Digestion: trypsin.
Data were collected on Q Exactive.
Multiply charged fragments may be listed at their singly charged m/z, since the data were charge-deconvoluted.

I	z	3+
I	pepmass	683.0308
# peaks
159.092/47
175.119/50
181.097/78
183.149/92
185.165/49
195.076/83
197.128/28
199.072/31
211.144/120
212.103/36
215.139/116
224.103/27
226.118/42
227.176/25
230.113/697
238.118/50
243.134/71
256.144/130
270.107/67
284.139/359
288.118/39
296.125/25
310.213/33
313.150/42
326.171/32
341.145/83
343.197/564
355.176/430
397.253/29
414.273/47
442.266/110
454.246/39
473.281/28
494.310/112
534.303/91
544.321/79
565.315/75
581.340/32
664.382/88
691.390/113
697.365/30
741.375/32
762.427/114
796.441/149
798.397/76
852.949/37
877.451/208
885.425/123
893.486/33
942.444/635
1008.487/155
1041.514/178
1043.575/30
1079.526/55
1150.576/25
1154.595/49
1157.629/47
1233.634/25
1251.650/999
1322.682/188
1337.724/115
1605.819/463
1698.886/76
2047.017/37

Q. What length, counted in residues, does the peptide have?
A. Its length is 19 residues.

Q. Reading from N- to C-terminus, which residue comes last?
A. It is lysine (K).

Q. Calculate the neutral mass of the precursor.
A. In daltons, 2046.071, from (m/z − 1.00728) × 3.

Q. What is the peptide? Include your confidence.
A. TQLVPWAPLVGSGC(cam)SPHLK (confidence 99%)

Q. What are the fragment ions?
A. y3 at 397.253, y4 at 494.310, y5 at 581.340, y6 at 741.375, y7 at 798.397, y8 at 885.425, y9 at 942.444, y10 at 1041.514, y11 at 1154.595, y12 at 1251.650, y13 at 1322.682, y15 at 1605.819, y16^2 at 852.949, b2 at 230.113, b3 at 343.197, b4 at 442.266, b7 at 796.441, b8 at 893.486, y12-H2O at 1233.634, b2-H2O at 212.103, b3-NH3 at 326.171, a4 at 414.273, internal-PL-CO at 183.149, internal-VP at 197.128, internal-PL at 211.144, internal-PW-CO at 256.144, internal-PW at 284.139, internal-LVP at 310.213, internal-PWA at 355.176, internal-VPWA at 454.246, internal-PWAPL at 565.315, internal-PWAPLV at 664.382, immonium W at 159.092